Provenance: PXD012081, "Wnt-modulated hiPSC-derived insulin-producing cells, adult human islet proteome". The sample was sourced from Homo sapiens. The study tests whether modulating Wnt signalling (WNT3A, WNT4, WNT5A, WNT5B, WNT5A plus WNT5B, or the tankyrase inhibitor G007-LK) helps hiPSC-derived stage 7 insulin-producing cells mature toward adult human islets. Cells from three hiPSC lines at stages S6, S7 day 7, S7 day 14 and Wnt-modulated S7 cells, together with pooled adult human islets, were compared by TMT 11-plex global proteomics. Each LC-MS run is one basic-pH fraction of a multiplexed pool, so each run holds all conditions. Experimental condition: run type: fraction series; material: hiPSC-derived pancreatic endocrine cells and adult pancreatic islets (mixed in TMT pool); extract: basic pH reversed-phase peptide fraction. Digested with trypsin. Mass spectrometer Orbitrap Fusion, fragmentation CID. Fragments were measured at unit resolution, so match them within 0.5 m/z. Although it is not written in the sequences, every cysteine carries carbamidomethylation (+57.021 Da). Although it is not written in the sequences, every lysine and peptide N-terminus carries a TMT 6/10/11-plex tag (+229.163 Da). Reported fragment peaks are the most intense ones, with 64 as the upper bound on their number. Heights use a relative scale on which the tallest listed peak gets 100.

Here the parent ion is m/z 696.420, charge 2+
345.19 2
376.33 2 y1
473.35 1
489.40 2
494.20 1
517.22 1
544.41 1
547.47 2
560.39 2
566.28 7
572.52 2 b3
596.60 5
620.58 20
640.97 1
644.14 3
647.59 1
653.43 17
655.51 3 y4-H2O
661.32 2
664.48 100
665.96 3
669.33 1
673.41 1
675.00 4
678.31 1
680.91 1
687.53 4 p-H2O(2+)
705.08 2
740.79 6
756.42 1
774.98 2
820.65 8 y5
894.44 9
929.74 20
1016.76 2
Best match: DQVM[+15.9949]LALK (prob. 90%)
Elemental formula: C56[13C]8H112N12[15N]2O17S | Theoretical neutral mass: 1390.8260 Da | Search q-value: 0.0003 | Protein's organism: Homo sapiens | Order not fixed by the main ion series: D1-V3, M4-L7